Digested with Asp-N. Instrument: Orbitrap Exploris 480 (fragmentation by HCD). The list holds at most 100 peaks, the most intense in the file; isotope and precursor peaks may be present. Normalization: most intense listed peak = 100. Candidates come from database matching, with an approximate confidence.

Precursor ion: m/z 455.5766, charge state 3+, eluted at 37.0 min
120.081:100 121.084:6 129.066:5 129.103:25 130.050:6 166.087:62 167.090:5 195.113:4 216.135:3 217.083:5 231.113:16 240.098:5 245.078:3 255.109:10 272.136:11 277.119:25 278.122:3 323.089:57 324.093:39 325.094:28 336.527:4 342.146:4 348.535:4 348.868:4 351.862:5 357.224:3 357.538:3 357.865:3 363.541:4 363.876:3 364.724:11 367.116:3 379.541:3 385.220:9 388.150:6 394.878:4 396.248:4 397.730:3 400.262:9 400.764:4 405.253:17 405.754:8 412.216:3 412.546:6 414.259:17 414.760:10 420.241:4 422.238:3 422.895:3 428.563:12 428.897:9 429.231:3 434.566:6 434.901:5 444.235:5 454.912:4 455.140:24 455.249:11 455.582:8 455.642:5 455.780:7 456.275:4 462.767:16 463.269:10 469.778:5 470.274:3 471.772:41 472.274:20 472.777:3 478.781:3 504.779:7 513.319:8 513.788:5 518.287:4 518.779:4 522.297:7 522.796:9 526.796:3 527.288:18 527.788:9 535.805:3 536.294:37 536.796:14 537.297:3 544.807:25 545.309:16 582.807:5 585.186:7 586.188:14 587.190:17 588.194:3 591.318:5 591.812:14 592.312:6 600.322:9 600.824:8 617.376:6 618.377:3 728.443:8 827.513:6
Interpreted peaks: 166.087 y1 +F, 272.136 b2 +DR, 385.220 b3 +I, 513.319 b4 +K, 728.443 b6 +SK, 364.724 b6 2+, 827.513 b7 +V, 414.259 b7 2+, 471.772 b8 2+ +D, 536.294 b9 2+ +E, 600.322 b10 2+ +Q, 277.119 y2-NH3, 255.109 b2-NH3, 405.253 b7-H2O 2+, 462.767 b8-H2O 2+, 527.288 b9-H2O 2+, 591.318 b10-H2O 2+, 591.812 b10-NH3 2+, 357.224 a3, 216.135 int KS, 217.083 int DE-CO, 245.078 int DE, 120.081 imm. F, 121.084 imm. F 13C, 167.090 y1 13C, 278.122 y2-NH3 13C, 405.754 b7-H2O 2+ 13C, 414.760 b7 2+ 13C, 463.269 b8-H2O 2+ 13C, 472.274 b8 2+ 13C, 472.777 b8 2+ 13C2, 527.788 b9-H2O 2+ 13C, 536.796 b9 2+ 13C, 537.297 b9 2+ 13C2, 592.312 b10-NH3 2+ 13C, 600.824 b10 2+ 13C
Shortlist:
#1 DRIKSKVDEQF (prob. 0.99)
Modified residues: none; Error: -1.2 ppm; Bond coverage: 8 of 10; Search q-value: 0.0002; Precursor neutral mass: 1363.708 Da